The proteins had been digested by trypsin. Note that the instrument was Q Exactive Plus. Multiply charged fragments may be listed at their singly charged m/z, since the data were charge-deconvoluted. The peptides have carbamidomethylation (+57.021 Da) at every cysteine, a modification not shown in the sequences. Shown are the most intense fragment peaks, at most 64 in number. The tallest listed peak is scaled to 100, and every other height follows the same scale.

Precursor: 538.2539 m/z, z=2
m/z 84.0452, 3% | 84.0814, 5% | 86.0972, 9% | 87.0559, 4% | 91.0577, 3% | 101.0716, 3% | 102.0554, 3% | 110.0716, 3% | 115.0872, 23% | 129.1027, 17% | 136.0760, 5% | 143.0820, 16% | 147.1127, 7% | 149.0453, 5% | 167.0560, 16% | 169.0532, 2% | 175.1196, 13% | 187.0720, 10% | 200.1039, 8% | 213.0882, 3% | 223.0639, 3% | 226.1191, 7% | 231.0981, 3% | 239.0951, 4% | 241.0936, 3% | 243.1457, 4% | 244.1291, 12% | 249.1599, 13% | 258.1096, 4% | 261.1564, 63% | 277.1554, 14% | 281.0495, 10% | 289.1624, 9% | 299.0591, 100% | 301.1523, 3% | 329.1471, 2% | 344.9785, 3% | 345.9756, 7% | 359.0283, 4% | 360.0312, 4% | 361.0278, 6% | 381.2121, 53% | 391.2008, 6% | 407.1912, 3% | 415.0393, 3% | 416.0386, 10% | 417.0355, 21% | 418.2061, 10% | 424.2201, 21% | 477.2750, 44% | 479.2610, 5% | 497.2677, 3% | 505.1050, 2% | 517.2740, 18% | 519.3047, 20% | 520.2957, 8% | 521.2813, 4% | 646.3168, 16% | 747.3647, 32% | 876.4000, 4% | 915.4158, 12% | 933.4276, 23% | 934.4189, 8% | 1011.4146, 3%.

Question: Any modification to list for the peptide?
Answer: No modification to report.

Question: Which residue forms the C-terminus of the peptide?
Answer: R, that is, arginine.

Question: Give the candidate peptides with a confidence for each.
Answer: AAGETEVENR
Confidence in the match: very high

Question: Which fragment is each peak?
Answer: {"175.12": "y1", "289.16": "y2", "418.21": "y3", "517.27": "y4", "646.32": "y5", "747.36": "y6", "876.40": "y7", "933.43": "y8", "143.08": "b2", "200.10": "b3", "329.15": "b4", "915.42": "y8-H2O", "115.09": "a2", "301.15": "a4", "258.11": "int. AGE", "84.05": "immonium E-H2O", "87.06": "immonium N", "102.06": "immonium E"}

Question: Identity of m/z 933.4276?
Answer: Ion: y8. m/z: 933.4276. Corresponds to the last 8 residues (GETEVENR), charge 1+.

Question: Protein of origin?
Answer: IucA/IucC family siderophore biosynthesis protein (HWQ14_13225, A0A7H8UF54), residues 467 to 476.